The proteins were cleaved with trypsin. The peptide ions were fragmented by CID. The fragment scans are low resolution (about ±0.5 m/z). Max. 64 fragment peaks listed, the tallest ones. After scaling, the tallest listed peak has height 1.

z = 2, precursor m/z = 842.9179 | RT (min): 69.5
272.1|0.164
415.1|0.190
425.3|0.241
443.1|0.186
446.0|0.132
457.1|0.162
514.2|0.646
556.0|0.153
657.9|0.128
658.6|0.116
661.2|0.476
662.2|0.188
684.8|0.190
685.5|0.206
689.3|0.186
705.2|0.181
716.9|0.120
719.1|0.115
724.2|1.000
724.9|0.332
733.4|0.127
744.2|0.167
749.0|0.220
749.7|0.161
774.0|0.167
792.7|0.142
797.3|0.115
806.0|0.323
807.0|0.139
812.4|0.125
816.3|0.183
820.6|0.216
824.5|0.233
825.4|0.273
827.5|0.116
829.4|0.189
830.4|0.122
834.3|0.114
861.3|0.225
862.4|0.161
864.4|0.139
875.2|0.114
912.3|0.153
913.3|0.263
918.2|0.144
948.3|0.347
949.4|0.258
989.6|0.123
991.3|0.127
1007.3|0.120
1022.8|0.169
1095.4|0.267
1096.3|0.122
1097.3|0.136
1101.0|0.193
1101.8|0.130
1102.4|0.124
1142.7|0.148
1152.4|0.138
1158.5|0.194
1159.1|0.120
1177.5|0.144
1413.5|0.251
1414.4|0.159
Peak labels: 272.1 y2 +PR; 457.1 y4 +GQ; 514.2 y5 +G; 661.2 y6 +F; 861.3 y8 +SL; 948.3 y9 +S; 1095.4 y10 +F; 705.2 y14++; 749.0 y15++ +S; 1413.5 b15; 719.1 b8-H2O; 662.2 y6 isotope; 862.4 y8 isotope; 949.4 y9 isotope; 1096.3 y10 isotope; 1414.4 b15 isotope
Rank 1: TSSSGGLFSSLFGGQPR (0.99)
Modified residues: none | Chemical formula: C73H113N21O25 | Calculated mass: 1683.8216 Da | Mass error: -0.2 ppm | Explained intensity: 31% | Backbone bonds with an ion: 9 of 16 | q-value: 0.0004 | Residues whose order the peaks leave open: T1-S2, S4-L7, S10-L11, G14-Q15, P16-R17